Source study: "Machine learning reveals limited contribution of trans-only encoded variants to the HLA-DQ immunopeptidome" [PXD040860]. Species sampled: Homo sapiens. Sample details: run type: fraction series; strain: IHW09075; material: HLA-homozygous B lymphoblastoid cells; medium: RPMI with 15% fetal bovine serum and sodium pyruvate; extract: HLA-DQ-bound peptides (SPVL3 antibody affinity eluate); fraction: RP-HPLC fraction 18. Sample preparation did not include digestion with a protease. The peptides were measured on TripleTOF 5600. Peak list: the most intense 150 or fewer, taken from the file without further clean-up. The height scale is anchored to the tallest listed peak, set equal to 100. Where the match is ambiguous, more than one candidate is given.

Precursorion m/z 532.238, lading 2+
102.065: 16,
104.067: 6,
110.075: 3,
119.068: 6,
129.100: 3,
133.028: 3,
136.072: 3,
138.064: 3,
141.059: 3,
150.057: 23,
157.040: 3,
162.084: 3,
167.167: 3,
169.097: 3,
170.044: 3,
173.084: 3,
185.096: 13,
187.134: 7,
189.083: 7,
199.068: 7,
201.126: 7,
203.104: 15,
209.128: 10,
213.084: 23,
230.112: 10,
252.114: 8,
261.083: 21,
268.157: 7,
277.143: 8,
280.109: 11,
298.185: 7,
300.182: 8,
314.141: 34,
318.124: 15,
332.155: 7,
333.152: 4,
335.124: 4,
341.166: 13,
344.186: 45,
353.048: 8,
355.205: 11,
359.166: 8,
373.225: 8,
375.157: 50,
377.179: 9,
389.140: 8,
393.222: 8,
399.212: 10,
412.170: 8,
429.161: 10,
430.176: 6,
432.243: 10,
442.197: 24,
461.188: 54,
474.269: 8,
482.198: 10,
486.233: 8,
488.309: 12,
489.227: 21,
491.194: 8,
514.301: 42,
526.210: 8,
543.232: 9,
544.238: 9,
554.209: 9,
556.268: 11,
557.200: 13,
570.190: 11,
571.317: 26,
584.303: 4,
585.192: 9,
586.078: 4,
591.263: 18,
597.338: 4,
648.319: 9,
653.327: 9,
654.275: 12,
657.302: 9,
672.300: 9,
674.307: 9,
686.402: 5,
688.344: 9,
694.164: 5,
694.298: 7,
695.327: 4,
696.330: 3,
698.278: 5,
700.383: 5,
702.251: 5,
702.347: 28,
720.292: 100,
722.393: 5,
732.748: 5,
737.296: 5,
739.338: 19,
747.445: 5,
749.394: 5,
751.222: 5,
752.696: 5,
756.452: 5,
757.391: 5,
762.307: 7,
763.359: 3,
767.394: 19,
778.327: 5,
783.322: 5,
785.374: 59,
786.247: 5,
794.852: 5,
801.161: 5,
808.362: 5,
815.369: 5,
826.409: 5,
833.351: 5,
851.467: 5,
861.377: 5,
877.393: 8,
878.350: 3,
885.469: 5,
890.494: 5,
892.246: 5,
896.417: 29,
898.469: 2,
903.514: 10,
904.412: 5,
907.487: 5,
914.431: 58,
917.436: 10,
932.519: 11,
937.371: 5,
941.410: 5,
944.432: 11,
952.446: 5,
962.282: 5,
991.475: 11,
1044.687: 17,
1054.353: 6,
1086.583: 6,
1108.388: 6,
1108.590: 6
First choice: TEIPDTQEM
Posterior probability: 99%
Matched intensity: 32%
Organism: Homo sapiens
Observed mass: 1062.461 Da
Residues the ladder does not order: T1-E2, P4-D5
Assignments: 720.29 is y6, 785.37 is b7, 914.43 is b8, 344.19 is b3, 314.14 is int PDT, 896.42 is b8-H2O, 442.20 is int PDTQ, 213.08 is b2-H2O, 150.06 is y1, 261.08 is y2-H2O, 203.10 is a2, 556.27 is b5, 944.43 is y8-H2O, 657.30 is b6, 491.19 is y4-NH3, 389.14 is y3-H2O, 833.35 is y7, 815.37 is y7-H2O